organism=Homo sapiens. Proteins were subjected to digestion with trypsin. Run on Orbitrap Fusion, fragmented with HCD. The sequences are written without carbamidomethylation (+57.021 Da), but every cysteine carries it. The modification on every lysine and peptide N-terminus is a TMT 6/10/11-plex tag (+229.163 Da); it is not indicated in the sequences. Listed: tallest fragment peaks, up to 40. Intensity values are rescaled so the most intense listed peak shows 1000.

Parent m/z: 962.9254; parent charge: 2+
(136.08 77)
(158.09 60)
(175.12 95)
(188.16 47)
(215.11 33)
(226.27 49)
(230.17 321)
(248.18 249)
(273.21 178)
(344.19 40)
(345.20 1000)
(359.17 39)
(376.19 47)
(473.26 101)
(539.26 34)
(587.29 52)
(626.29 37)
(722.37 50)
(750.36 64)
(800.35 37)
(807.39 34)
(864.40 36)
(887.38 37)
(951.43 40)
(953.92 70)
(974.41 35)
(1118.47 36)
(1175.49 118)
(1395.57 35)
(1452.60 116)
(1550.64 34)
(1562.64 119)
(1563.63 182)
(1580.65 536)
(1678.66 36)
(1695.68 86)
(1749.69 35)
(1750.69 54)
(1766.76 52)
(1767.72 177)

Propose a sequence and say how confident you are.
N(+0.98)QGGYGGSSSSSSYGSGR
Match confidence: 99%

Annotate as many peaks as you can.
136.08 [Y immonium]; 158.09 [y1-NH3]; 175.12 [y1]; 215.11 [y2-NH3]; 230.17 [cleaved tag]; 345.20 [b1]; 359.17 [y4-NH3]; 376.19 [y4]; 473.26 [b2]; 539.26 [y5]; 587.29 [b4]; 626.29 [y6]; 750.36 [b5]; 800.35 [y8]; 807.39 [b6]; 864.40 [b7]; 887.38 [y9]; 951.43 [b8]; 953.92 [parent-H2O++]; 974.41 [y10]; 1118.47 [y12]; 1175.49 [y13]; 1395.57 [y15]; 1452.60 [y16]; 1562.64 [y17-H2O]; 1563.63 [y17-NH3]; 1580.65 [y17]

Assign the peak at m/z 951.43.
The peak at m/z 951.43 is the ion b8, which here means the first 8 residues (NQGGYGGS), charge 1+.

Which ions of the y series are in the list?
y1, y4, y5, y6, y8, y9, y10, y12, y13, y15, y16 and y17.

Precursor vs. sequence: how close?
Calculated m/z: 962.9272; error: -1.8 ppm.

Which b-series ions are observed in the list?
b1, b2, b4, b5, b6, b7 and b8.